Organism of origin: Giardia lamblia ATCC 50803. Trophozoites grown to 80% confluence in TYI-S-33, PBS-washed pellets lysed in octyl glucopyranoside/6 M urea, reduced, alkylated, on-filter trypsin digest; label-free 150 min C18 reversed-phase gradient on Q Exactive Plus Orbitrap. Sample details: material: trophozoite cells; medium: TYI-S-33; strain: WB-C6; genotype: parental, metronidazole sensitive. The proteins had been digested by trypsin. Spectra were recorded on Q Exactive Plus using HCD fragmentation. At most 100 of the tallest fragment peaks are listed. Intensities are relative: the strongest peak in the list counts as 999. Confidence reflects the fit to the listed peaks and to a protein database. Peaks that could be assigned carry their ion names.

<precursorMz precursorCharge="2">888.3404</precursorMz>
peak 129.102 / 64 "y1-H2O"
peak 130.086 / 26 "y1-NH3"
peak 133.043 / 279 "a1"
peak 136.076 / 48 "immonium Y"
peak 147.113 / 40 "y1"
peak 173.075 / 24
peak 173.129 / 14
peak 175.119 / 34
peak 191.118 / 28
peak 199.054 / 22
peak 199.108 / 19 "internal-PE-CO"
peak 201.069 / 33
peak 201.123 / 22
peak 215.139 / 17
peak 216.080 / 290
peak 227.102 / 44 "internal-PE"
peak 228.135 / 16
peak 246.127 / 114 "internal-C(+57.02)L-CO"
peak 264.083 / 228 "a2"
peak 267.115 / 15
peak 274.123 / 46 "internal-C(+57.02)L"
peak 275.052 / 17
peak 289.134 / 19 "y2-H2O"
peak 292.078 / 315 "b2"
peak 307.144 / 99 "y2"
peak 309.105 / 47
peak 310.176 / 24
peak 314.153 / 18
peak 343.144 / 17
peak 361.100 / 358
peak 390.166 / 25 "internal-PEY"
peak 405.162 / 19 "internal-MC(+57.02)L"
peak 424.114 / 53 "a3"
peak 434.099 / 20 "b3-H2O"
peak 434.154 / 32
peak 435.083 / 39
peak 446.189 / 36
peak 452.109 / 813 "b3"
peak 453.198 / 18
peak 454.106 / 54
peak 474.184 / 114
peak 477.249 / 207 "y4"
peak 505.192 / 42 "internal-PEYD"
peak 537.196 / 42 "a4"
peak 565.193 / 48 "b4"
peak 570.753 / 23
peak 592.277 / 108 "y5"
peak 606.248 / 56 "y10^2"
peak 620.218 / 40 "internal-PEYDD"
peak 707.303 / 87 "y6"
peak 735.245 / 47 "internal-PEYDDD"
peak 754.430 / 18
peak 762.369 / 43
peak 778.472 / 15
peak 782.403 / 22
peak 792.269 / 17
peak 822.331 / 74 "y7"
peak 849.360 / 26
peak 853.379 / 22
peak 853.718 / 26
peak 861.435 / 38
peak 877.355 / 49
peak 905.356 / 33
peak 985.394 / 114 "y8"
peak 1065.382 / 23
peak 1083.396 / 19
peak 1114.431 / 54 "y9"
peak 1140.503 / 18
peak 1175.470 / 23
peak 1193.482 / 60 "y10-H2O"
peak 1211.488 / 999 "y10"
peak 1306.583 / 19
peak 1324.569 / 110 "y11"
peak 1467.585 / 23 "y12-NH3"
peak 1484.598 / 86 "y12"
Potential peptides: {"C(+57.02)MC(+57.02)LPEYDDDGLC(+57.02)K": "99%"}
Chemical formula: C71H110N18O27S4 | Theoretical neutral mass: 1774.6671 Da | Mass error: -0.5 ppm | Matched intensity: 72% | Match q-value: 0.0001 | Protein match: High cysteine membrane protein Group 2 (GL50803_0024880, A8B2I7) | Residues: 133-146